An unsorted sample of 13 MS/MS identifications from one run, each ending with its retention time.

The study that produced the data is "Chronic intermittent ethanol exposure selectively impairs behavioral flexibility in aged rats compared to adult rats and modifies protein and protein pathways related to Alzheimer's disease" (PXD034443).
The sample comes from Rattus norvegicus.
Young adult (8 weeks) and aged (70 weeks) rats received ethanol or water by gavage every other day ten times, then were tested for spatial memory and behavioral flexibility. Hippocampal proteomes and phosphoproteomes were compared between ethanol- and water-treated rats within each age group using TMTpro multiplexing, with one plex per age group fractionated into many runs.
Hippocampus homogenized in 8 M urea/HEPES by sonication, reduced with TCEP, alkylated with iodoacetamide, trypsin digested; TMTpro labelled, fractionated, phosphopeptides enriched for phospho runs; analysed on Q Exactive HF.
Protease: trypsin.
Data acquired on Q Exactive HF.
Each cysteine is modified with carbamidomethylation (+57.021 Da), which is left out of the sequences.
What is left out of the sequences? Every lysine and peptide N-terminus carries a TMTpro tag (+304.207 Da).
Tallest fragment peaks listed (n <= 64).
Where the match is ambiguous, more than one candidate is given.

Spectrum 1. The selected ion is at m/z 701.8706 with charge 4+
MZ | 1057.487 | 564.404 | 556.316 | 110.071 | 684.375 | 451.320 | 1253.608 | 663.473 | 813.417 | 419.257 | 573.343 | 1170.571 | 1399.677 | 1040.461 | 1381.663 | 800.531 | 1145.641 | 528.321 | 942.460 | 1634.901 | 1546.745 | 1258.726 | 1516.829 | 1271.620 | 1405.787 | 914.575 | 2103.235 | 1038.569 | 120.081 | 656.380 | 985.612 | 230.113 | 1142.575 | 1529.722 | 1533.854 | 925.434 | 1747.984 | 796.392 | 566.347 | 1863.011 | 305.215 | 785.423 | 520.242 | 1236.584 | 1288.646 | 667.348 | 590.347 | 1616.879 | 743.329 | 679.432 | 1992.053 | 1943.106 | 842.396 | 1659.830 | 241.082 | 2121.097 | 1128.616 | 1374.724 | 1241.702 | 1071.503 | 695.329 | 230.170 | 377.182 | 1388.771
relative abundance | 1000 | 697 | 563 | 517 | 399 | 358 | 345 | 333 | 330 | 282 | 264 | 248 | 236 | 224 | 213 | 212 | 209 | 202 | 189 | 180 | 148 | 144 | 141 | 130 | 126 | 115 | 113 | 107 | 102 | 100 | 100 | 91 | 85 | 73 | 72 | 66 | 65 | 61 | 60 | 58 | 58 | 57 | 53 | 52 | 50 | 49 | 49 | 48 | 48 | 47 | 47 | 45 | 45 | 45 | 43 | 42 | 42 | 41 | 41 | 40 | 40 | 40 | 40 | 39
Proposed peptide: NHQEEDLTQFLCANHVLK
How sure: secure
Next best: none found
Fragment assignments: b6 at 1057.49, y2 at 564.40, b2 at 556.32, imm H at 110.07, b3 at 684.38, y1 at 451.32, b8-18 at 1253.61, y3 at 663.47, b4 at 813.42, b1 at 419.26, b7 at 1170.57, b9 at 1399.68, b6-17 at 1040.46, b9-18 at 1381.66, y4 at 800.53, y7 at 1145.64, a2 at 528.32, b5 at 942.46, y11 at 1634.90, b10 at 1546.75, y8 at 1258.73, y10-17 at 1516.83, b8 at 1271.62, y9 at 1405.79, y5 at 914.58, imm F at 120.08, a3 at 656.38, y6 at 985.61, int TQ at 230.11, a7 at 1142.58, b10-17 at 1529.72, y10 at 1533.85, b5-17 at 925.43, y12 at 1747.98, b4-17 at 796.39, y13 at 1863.01, tag ion at 305.22, a4 at 785.42, b6-18(2+) at 520.24, b3-17 at 667.35, y11-18 at 1616.88, y14 at 1992.05, b11 at 1659.83, y15 at 2121.10, y7-17 at 1128.62, y8-17 at 1241.70, b15(2+) at 1071.50, int TQF at 377.18, y9-17 at 1388.77
Retention time: 69.9 min

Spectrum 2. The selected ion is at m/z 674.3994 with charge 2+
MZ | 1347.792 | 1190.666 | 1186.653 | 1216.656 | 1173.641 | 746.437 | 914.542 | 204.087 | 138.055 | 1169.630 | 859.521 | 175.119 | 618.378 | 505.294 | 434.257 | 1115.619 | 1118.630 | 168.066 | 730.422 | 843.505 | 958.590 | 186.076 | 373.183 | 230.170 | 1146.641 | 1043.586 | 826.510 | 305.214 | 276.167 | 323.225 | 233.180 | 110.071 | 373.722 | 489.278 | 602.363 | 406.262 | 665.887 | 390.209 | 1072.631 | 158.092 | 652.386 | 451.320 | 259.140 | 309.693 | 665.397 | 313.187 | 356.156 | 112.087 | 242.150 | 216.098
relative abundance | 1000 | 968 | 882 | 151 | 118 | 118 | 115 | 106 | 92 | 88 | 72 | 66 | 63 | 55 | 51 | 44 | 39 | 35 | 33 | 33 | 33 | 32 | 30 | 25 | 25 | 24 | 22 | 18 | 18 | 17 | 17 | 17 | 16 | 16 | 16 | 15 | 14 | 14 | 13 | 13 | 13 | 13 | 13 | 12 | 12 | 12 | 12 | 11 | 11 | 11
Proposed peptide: EAIQLVNTR
How sure: secure
Next best: none found
Fragment assignments: prec at 1347.79, b4 at 746.44, y8 at 914.54, b5 at 859.52, y1 at 175.12, b3 at 618.38, b2 at 505.29, b1 at 434.26, y6 at 730.42, y7 at 843.51, b6 at 958.59, y3-17 at 373.18, tag ion at 305.21, y2 at 276.17, y4 at 489.28, y5 at 602.36, a1 at 406.26, prec-17(2+) at 665.89, y3 at 390.21, b7 at 1072.63, y1-17 at 158.09, y2-17 at 259.14, prec-18(2+) at 665.40, imm R-17 at 112.09
Retention time: 52.2 min

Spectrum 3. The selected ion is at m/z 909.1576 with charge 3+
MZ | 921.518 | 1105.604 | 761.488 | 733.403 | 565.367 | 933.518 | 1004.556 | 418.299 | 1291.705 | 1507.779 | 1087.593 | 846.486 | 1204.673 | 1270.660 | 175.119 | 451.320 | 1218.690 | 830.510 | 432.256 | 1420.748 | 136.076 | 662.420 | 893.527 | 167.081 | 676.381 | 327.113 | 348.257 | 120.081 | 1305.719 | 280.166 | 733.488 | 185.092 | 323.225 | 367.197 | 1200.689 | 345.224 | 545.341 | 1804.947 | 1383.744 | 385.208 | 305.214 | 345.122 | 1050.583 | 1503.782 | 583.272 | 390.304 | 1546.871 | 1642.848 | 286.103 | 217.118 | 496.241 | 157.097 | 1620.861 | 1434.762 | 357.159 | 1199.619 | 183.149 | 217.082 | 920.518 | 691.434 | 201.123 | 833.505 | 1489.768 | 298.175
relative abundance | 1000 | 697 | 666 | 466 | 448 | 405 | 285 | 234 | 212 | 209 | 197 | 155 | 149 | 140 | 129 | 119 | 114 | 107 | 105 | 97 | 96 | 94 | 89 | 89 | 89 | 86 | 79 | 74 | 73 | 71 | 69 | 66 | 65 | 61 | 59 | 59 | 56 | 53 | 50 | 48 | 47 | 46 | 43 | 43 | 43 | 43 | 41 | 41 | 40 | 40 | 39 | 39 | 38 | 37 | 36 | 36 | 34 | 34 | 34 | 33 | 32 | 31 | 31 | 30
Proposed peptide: IFPVCPSLSESVTASLGMLSAVR
How sure: secure
Next best: none found
Fragment assignments: b5 at 921.52, b7 at 1105.60, b4 at 761.49, y7 at 733.40, b2 at 565.37, y9 at 933.52, y10 at 1004.56, b1 at 418.30, y13 at 1291.71, y15 at 1507.78, b7-18 at 1087.59, y8 at 846.49, y12 at 1204.67, y1 at 175.12, b8 at 1218.69, y4 at 432.26, y14 at 1420.75, b3 at 662.42, a5 at 893.53, int PS-18 at 167.08, y6 at 676.38, int CPS-18 at 327.11, imm F at 120.08, b9 at 1305.72, int PSL-18 at 280.17, a4 at 733.49, int PS at 185.09, y3 at 345.22, y5 at 545.34, y18 at 1804.95, int PSLS at 385.21, tag ion at 305.21, int CPS at 345.12, b11-18 at 1503.78, a1 at 390.30, int PS-28 at 157.10, b12 at 1620.86, b10 at 1434.76, int PVC at 357.16, int SE at 217.08, int SL at 201.12, y15-18 at 1489.77, int PSL at 298.18
Retention time: 105.6 min

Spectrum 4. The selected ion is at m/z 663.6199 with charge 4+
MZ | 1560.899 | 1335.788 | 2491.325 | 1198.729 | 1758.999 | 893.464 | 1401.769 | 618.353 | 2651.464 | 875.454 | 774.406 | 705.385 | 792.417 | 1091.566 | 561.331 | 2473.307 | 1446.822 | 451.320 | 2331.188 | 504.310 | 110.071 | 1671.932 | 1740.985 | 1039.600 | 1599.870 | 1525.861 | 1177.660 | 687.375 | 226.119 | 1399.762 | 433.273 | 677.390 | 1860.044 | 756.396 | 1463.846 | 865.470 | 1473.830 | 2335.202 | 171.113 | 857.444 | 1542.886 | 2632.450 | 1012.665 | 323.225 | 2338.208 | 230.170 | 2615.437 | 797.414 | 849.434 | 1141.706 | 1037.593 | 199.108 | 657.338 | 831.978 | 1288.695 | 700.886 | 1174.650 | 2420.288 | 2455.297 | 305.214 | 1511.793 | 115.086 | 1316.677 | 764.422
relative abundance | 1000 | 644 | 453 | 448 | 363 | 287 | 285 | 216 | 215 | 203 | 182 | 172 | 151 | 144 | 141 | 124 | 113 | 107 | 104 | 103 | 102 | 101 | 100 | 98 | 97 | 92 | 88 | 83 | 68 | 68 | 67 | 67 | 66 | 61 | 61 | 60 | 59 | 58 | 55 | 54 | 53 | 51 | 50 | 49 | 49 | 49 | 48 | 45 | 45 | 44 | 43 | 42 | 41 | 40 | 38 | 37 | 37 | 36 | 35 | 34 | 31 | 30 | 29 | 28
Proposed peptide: GAAGGSSTPTPQHGEEKK
How sure: secure
Next best: none found
Fragment assignments: y8 at 1560.90, y6 at 1335.79, y5 at 1198.73, y10 at 1759.00, b8 at 893.46, b5 at 618.35, prec at 2651.46, b8-18 at 875.45, b7-18 at 774.41, b6 at 705.39, b7 at 792.42, b10 at 1091.57, b4 at 561.33, y7-17 at 1446.82, y1 at 451.32, b3 at 504.31, imm H at 110.07, y10-18 at 1740.99, b6-18 at 687.38, int PQ at 226.12, b2 at 433.27, a6 at 677.39, y11 at 1860.04, y7 at 1463.85, a8 at 865.47, int TP-28 at 171.11, y8-18 at 1542.89, y3 at 1012.67, y4 at 1141.71, int TP at 199.11, tag ion at 305.21, b12 at 1316.68, a7 at 764.42
Retention time: 26.4 min

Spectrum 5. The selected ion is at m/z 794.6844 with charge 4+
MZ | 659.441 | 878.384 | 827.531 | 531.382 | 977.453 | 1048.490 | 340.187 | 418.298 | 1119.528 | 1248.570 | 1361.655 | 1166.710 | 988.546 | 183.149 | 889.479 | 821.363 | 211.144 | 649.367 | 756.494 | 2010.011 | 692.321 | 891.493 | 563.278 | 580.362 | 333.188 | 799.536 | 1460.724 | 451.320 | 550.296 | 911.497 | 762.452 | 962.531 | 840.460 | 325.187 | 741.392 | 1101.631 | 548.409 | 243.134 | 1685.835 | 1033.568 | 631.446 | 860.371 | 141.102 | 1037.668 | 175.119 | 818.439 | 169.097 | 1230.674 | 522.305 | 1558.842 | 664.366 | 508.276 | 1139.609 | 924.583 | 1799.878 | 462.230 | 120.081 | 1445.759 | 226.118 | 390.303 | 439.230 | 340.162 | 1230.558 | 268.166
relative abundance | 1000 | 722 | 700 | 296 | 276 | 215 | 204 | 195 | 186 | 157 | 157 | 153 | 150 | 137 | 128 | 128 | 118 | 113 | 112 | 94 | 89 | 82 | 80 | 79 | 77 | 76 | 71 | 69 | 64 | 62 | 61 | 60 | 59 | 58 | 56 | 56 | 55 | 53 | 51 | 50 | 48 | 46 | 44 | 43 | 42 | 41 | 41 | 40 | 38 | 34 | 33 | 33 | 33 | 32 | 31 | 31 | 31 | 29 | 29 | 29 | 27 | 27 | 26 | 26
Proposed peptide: LLQPAPLEPLGGPGAVLEAAVGEETEGTR
How sure: secure
Next best: none found
Fragment assignments: b3 at 659.44, y8 at 878.38, b5 at 827.53, b2 at 531.38, y9 at 977.45, y10 at 1048.49, int PLE at 340.19, b1 at 418.30, y11 at 1119.53, y12 at 1248.57, y13 at 1361.66, b8 at 1166.71, int PL-28 at 183.15, y7 at 821.36, int PL at 211.14, b4 at 756.49, y21 at 2010.01, y6 at 692.32, y5 at 563.28, y3 at 333.19, a5 at 799.54, y14 at 1460.72, int PLGG at 325.19, int LE at 243.13, y17 at 1685.84, a3 at 631.45, y8-18 at 860.37, int PA-28 at 141.10, b7 at 1037.67, y1 at 175.12, int PA at 169.10, int PAPLE at 508.28, b6 at 924.58, y19 at 1799.88, y4 at 462.23, int QP at 226.12, a1 at 390.30, y12-18 at 1230.56, int PLG at 268.17
Retention time: 102.3 min

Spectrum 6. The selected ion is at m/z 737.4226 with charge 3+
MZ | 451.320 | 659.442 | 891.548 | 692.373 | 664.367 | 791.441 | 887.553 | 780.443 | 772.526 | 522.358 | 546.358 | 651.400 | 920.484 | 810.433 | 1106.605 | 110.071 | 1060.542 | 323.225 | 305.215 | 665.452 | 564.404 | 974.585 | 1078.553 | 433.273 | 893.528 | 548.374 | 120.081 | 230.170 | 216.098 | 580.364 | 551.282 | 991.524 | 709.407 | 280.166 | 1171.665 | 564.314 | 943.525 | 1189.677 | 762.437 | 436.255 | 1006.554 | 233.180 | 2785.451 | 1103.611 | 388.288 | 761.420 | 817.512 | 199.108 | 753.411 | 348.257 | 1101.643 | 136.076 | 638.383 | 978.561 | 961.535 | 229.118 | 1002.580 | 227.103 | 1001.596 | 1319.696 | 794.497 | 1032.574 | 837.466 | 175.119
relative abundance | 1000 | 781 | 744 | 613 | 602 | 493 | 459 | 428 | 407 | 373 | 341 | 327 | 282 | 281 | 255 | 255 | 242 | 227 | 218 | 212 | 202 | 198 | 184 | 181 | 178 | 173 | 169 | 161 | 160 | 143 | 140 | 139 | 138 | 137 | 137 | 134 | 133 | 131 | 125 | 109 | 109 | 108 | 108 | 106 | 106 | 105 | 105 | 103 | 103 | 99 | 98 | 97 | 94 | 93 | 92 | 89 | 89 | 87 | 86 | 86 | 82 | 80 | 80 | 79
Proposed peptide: QLLLDSQSQLEEAK
How sure: secure
Next best: none found
Fragment assignments: y1 at 451.32, b3 at 659.44, b5 at 887.55, y4 at 780.44, b4 at 772.53, y2 at 522.36, b2 at 546.36, y3 at 651.40, tag ion at 305.22, b6 at 974.59, b1 at 433.27, y5 at 893.53, b8-18 at 1171.67, b8 at 1189.68, y4-18 at 762.44
Retention time: 73.2 min

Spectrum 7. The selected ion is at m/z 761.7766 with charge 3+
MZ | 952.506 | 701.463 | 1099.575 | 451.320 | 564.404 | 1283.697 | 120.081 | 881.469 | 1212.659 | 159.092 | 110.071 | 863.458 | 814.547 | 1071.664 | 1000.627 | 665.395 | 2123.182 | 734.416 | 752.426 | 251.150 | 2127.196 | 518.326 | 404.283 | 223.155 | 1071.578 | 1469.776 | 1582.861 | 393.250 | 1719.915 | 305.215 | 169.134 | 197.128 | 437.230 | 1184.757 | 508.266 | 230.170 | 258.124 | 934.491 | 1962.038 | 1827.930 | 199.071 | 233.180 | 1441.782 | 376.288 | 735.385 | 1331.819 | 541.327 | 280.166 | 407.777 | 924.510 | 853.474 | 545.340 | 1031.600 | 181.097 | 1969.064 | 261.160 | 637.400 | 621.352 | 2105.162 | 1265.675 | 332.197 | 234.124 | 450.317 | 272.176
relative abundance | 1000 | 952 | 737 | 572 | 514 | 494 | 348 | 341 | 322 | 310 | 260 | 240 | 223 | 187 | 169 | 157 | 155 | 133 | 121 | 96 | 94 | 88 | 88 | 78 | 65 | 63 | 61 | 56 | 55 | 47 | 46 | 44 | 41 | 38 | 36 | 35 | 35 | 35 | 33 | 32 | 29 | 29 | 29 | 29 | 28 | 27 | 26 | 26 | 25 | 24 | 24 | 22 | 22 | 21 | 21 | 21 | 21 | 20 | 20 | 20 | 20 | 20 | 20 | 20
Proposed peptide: VNFSEAFIAWIHIK
How sure: secure
Next best: none found
Fragment assignments: b6 at 952.51, y3 at 701.46, b7 at 1099.58, y1 at 451.32, y2 at 564.40, b9 at 1283.70, imm F at 120.08, b5 at 881.47, b8 at 1212.66, imm W at 159.09, imm H at 110.07, b5-18 at 863.46, y4 at 814.55, y6 at 1071.66, y5 at 1000.63, b3 at 665.40, b4-18 at 734.42, b4 at 752.43, int IH at 251.15, b2 at 518.33, b1 at 404.28, int IH-28 at 223.16, a7 at 1071.58, b10 at 1469.78, b11 at 1582.86, b12 at 1719.92, tag ion at 305.22, int WIH at 437.23, y7 at 1184.76, int AWIH at 508.27, int AW at 258.12, b6-18 at 934.49, a10 at 1441.78, a1 at 376.29, y8 at 1331.82, y4(2+) at 407.78, a6 at 924.51, a5 at 853.47, int FI at 261.16, a3 at 637.40, b9-18 at 1265.68, int AFI at 332.20
Retention time: 98.3 min

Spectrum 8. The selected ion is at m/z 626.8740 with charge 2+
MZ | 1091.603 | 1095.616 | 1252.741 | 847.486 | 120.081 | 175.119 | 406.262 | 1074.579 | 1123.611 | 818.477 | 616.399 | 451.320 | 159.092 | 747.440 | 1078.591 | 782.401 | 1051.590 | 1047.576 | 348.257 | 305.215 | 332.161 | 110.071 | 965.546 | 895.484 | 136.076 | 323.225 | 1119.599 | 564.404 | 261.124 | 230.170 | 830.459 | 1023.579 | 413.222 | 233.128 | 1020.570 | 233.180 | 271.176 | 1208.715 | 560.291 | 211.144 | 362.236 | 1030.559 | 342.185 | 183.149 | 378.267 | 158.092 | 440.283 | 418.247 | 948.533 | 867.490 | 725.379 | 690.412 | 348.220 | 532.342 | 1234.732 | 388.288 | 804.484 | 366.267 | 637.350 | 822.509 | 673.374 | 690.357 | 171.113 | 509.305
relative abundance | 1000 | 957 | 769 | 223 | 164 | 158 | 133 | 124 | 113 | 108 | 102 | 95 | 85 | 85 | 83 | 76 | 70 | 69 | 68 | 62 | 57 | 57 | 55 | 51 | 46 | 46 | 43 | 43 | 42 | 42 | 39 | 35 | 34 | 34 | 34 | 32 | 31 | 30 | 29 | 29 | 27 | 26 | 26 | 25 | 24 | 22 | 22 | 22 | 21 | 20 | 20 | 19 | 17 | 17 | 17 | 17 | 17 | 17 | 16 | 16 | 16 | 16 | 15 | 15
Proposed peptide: TPLMAFLR
How sure: secure
Next best: none found
Fragment assignments: prec at 1252.74, y7 at 847.49, imm F at 120.08, y1 at 175.12, b1 at 406.26, b5 at 818.48, b3 at 616.40, b4 at 747.44, tag ion at 305.22, b6 at 965.55, y7-17 at 830.46, int PLMA at 413.22, y2-17 at 271.18, int PLMAF at 560.29, int PLM at 342.19, a1 at 378.27, y1-17 at 158.09, y3-17 at 418.25, y5 at 637.35, int PLMAFL at 673.37
Retention time: 85.5 min

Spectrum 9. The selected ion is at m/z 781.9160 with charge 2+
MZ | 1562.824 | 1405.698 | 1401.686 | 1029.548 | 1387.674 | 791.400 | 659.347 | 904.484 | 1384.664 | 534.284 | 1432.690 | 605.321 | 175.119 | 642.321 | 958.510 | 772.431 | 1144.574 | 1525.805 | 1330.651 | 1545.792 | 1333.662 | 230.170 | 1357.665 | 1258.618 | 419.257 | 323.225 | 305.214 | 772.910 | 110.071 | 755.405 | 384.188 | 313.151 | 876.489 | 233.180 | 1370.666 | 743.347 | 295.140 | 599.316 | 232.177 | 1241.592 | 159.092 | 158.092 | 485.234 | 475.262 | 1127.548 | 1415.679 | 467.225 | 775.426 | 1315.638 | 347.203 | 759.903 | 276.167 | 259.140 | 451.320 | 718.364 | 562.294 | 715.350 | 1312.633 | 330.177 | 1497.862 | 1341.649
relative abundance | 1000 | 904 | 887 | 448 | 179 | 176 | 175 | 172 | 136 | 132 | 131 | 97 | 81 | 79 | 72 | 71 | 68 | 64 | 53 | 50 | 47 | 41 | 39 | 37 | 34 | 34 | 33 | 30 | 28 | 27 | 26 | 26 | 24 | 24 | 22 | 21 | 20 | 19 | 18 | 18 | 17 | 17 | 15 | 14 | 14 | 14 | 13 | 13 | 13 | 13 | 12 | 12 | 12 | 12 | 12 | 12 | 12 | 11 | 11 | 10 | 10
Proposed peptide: NDAWLPSQATR
How sure: secure
Next best: none found
Fragment assignments: prec at 1562.82, y9 at 1029.55, b4 at 791.40, y6 at 659.35, b5 at 904.48, b2 at 534.28, b3 at 605.32, y1 at 175.12, y6-17 at 642.32, y8 at 958.51, y7 at 772.43, y10 at 1144.57, b1 at 419.26, tag ion at 305.21, prec-18(2+) at 772.91, y7-17 at 755.41, int PSQA at 384.19, int PSQ at 313.15, a5 at 876.49, int PSQ-18 at 295.14, imm W at 159.09, y1-17 at 158.09, int PSQAT at 485.23, y4 at 475.26, y10-17 at 1127.55, y3 at 347.20, y2 at 276.17, y2-17 at 259.14, y5 at 562.29, y6(2+) at 330.18
Retention time: 53.1 min

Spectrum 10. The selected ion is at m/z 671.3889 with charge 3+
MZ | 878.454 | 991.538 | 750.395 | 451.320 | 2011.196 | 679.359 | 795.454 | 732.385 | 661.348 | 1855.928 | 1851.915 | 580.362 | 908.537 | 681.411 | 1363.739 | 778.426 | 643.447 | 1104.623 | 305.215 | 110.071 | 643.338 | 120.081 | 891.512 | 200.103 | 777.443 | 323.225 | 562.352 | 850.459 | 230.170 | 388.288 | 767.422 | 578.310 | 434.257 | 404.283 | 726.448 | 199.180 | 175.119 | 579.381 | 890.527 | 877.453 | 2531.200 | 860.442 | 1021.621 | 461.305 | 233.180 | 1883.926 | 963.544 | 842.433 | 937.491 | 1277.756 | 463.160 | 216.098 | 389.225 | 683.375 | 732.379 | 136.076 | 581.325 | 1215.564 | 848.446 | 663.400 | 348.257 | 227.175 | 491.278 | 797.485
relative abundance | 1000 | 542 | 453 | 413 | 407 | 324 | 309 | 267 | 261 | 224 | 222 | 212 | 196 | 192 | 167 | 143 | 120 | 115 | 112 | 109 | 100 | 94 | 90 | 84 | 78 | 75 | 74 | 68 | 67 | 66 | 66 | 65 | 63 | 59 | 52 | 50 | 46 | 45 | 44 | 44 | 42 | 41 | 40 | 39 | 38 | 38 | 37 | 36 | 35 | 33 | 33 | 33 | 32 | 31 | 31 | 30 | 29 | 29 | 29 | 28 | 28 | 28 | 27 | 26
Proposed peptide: EGSTAQLIINTEK
How sure: secure
Next best: none found
Fragment assignments: b6 at 878.45, b7 at 991.54, b5 at 750.40, y1 at 451.32, b4 at 679.36, y4 at 795.45, b5-18 at 732.39, b4-18 at 661.35, y2 at 580.36, y5 at 908.54, y3 at 681.41, y4-17 at 778.43, b8 at 1104.62, tag ion at 305.22, y5-17 at 891.51, int AQ at 200.10, y4-18 at 777.44, y2-18 at 562.35, a6 at 850.46, b3 at 578.31, b1 at 434.26, int LI-28 at 199.18, y5-18 at 890.53, b6-18 at 860.44, y6 at 1021.62, a7 at 963.54, int NT at 216.10, y4-18(2+) at 389.23, y3-18 at 663.40, int LI at 227.18, b2 at 491.28
Retention time: 64.6 min

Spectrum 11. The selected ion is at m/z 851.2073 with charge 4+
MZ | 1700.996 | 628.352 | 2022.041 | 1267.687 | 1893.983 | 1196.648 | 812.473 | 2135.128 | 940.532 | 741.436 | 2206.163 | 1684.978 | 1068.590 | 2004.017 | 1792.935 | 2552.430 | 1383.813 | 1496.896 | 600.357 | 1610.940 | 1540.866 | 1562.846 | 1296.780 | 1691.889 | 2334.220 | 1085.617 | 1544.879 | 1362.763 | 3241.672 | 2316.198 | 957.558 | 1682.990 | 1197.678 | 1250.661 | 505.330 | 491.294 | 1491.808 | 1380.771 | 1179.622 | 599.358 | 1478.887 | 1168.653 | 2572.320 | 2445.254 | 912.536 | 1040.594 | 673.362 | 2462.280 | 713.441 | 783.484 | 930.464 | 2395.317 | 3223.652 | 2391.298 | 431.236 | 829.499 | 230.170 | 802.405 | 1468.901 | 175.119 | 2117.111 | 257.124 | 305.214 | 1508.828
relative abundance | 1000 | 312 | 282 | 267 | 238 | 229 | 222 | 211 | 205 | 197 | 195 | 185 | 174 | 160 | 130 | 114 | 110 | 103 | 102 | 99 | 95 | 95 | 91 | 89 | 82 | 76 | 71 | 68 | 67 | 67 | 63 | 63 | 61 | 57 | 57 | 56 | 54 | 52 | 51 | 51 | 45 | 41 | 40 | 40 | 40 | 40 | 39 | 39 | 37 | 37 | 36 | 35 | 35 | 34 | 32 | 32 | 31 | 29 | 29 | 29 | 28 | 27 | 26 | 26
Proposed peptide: WHLAQQQAIQTTEAEKQELEQQR
How sure: secure
Next best: none found
Fragment assignments: b2 at 628.35, y14 at 2022.04, b8 at 1267.69, y13 at 1893.98, b7 at 1196.65, b4 at 812.47, y15 at 2135.13, b5 at 940.53, b3 at 741.44, y16 at 2206.16, b6 at 1068.59, y14-18 at 2004.02, y12 at 1792.94, a2 at 600.36, y10 at 1562.85, y11 at 1691.89, y17 at 2334.22, y8 at 1362.76, y17-18 at 2316.20, b8-17 at 1250.66, b1 at 491.29, y9 at 1491.81, b9 at 1380.77, b7-17 at 1179.62, a7 at 1168.65, y19-18 at 2572.32, y18-17 at 2445.25, a5 at 912.54, a6 at 1040.59, y5 at 673.36, y18 at 2462.28, a3 at 713.44, y7 at 930.46, y3 at 431.24, y6 at 802.41, y1 at 175.12, y15-18 at 2117.11, int QQ at 257.12, tag ion at 305.21, b10 at 1508.83
Retention time: 64.4 min

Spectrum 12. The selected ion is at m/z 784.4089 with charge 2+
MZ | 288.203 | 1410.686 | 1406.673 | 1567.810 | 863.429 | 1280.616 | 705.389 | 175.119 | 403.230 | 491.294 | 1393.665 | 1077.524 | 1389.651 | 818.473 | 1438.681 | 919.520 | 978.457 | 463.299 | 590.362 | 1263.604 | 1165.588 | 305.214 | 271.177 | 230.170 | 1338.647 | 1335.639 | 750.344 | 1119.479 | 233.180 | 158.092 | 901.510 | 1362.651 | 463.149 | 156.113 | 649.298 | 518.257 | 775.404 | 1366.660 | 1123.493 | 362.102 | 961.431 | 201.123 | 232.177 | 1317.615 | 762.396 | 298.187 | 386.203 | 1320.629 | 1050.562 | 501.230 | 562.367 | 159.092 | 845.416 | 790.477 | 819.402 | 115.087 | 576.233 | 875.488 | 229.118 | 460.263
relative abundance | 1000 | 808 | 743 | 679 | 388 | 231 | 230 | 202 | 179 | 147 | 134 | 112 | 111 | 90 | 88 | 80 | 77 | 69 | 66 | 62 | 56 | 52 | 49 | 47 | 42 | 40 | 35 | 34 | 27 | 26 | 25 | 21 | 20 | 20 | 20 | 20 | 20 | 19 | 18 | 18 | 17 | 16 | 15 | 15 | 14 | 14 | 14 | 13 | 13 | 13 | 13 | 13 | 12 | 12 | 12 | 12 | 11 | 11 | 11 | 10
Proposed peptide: WVDLTMDDIR
How sure: secure
Next best: none found
Fragment assignments: y2 at 288.20, prec at 1567.81, y7 at 863.43, b8 at 1280.62, b3 at 705.39, y1 at 175.12, y3 at 403.23, b1 at 491.29, y9 at 1077.52, b4 at 818.47, b5 at 919.52, y8 at 978.46, a1 at 463.30, b2 at 590.36, b7 at 1165.59, tag ion at 305.21, y2-17 at 271.18, y6 at 750.34, y1-17 at 158.09, b5-18 at 901.51, int TMDD at 463.15, y5 at 649.30, y4 at 518.26, prec-18(2+) at 775.40, int MDD at 362.10, y8-17 at 961.43, int DL-28 at 201.12, y3-17 at 386.20, b6 at 1050.56, y4-17 at 501.23, a2 at 562.37, imm W at 159.09, y7-18 at 845.42, a4 at 790.48, int DL at 229.12
Retention time: 85.6 min

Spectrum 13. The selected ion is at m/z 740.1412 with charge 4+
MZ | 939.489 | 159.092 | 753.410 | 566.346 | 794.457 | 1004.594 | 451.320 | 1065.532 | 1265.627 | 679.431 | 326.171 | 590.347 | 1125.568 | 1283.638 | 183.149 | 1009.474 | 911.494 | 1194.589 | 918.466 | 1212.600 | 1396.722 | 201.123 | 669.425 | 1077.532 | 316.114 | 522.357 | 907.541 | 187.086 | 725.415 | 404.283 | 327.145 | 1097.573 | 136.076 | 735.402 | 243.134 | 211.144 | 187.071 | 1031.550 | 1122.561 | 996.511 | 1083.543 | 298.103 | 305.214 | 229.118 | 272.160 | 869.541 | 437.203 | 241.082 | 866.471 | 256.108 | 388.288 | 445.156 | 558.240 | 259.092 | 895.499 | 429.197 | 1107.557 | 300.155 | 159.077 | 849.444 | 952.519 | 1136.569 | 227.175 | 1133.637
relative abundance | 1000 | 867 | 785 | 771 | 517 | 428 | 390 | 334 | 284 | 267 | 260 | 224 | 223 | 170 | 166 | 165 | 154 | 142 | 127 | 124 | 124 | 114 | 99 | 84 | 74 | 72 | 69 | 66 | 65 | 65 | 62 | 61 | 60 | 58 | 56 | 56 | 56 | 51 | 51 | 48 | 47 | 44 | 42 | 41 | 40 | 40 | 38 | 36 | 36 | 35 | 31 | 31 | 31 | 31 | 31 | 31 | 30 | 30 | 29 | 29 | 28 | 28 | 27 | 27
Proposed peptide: VGEYWWSAILEGEEPIDIDK
How sure: secure
Next best: none found
Fragment assignments: b5 at 939.49, imm W at 159.09, b4 at 753.41, y2 at 566.35, y4 at 794.46, y6 at 1004.59, y1 at 451.32, b8-18 at 1265.63, y3 at 679.43, int PID at 326.17, b3 at 590.35, b6 at 1125.57, b8 at 1283.64, int PI-28 at 183.15, a5 at 911.49, b7-18 at 1194.59, b7 at 1212.60, b9 at 1396.72, int ID-28 at 201.12, int EGE at 316.11, y5 at 907.54, a4 at 725.42, b1 at 404.28, a6 at 1097.57, imm Y at 136.08, b4-18 at 735.40, int LE at 243.13, int PI at 211.14, int GE at 187.07, int EGE-18 at 298.10, tag ion at 305.21, int ID at 229.12, int SAI at 272.16, int EE-18 at 241.08, int EGEE at 445.16, int EE at 259.09, int LEGE at 429.20, b6-18 at 1107.56, int LEG at 300.16, int SA at 159.08, int IL at 227.18, y7 at 1133.64
Retention time: 104.6 min